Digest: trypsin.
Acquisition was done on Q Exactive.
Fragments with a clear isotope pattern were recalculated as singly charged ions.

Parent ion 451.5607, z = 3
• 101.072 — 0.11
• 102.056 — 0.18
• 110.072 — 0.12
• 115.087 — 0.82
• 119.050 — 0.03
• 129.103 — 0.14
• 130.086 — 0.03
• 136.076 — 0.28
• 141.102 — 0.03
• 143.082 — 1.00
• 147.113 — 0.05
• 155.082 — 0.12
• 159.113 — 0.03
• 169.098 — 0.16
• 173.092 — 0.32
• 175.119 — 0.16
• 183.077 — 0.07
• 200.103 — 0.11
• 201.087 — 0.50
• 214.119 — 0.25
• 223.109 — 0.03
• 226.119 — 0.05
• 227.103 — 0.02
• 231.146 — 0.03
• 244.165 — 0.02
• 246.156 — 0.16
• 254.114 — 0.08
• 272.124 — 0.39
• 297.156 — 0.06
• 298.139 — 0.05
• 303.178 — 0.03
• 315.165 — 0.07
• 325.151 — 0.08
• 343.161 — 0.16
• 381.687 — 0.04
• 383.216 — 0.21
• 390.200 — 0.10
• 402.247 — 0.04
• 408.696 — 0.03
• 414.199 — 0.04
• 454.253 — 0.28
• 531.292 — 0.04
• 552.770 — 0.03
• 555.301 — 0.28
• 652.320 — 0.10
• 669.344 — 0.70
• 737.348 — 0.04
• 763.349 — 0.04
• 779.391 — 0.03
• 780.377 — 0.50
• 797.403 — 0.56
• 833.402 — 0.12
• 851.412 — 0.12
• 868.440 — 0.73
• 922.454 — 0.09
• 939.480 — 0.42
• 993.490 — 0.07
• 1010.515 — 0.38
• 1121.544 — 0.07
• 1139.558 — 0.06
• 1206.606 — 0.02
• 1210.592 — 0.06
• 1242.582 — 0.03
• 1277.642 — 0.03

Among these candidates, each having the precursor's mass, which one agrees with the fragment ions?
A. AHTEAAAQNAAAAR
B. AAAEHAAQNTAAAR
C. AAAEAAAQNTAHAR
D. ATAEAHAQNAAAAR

Answer: C
The b and y ion matches total 3 for A, 8 for B, 16 for C and 4 for D.

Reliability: 0.99
What each peak is:
175.12  y1
246.16  y2
383.22  y3
454.25  y4
555.30  y5
669.34  y6
797.40  y7
868.44  y8
939.48  y9
1010.52  y10
1139.56  y11
1210.59  y12
143.08  b2
214.12  b3
343.16  b4
414.20  b5
652.32  y6-NH3
779.39  y7-H2O
390.20  y7-H2O^2+
851.41  y8-NH3
922.45  y9-NH3
993.49  y10-NH3
1121.54  y11-H2O
325.15  b4-H2O
115.09  a2
315.17  a4
155.08  TA-H2O internal
173.09  TA internal
183.08  AE-H2O internal
200.10  AQ internal
201.09  AE internal
254.11  AAE-H2O internal
272.12  AAE internal
101.07  imm(Q)
102.06  imm(E)
110.07  imm(H)